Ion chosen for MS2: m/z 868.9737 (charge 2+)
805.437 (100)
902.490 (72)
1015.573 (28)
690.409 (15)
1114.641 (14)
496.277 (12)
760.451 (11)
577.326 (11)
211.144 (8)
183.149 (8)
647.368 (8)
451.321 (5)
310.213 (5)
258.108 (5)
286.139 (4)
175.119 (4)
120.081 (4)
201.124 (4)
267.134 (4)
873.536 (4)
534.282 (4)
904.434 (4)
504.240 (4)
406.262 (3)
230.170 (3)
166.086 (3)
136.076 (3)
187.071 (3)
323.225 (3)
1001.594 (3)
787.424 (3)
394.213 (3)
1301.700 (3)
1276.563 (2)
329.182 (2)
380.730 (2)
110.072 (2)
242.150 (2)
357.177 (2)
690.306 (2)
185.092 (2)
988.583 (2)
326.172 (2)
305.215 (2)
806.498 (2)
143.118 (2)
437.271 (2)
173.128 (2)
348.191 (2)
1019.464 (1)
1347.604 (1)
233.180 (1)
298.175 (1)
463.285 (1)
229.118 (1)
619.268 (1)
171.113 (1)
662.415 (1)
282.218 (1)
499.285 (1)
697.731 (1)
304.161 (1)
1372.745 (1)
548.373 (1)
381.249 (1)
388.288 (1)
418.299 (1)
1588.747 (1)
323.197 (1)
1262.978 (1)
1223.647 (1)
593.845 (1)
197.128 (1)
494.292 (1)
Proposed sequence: (tmtpro)-TGNIDPLVADAVTF
Estimated confidence: high
Competing matches: none
Modifications: a TMTpro tag on the N-terminus
Molecular formula: C72[13C]7H126N16[15N]2O25
Mass error: +0.7 ppm
Source protein: Apolipoprotein B-100 (APOB, A0A9F3QUS3)
Protein positions: 381-394
Species: Python bivittatus
Observed mass: 1735.933 Da
Specificity: one end was not made by the enzyme
Fragment matches: 166.086 -> y1+ +F | 267.134 -> y2+ +T | 406.262 -> b1+ +(tmtpro)-T | 463.285 -> b2+ +G | 577.326 -> b3+ +N | 690.409 -> b4+ +I | 805.437 -> b5+ +D | 902.490 -> b6+ +P | 1015.573 -> b7+ +L | 1114.641 -> b8+ +V | 348.191 -> y3-H2O+ | 787.424 -> b5-H2O+ | 662.415 -> a4+ | 143.118 -> internal VA-CO | 171.113 -> internal VA | 173.128 -> internal VT-CO | 183.149 -> internal PL-CO | 187.071 -> internal AD | 201.124 -> internal VT | 211.144 -> internal PL | 229.118 -> internal ID | 258.108 -> internal ADA | 286.139 -> internal VAD | 310.213 -> internal PLV | 326.172 -> internal IDP | 357.177 -> internal VADA | 381.249 -> internal PLVA | 496.277 -> internal PLVAD | 120.081 -> immonium F | 305.215 -> cleaved tag

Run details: The specimen is from Python bivittatus. Sample details: material: heart ventricle tissue; mixed: pooled feeding timepoints (TMT multiplex). The digestion used trypsin. MS used: Q Exactive HF-X. Processing: isotope clusters collapsed and converted to charge 1; other peaks left as measured.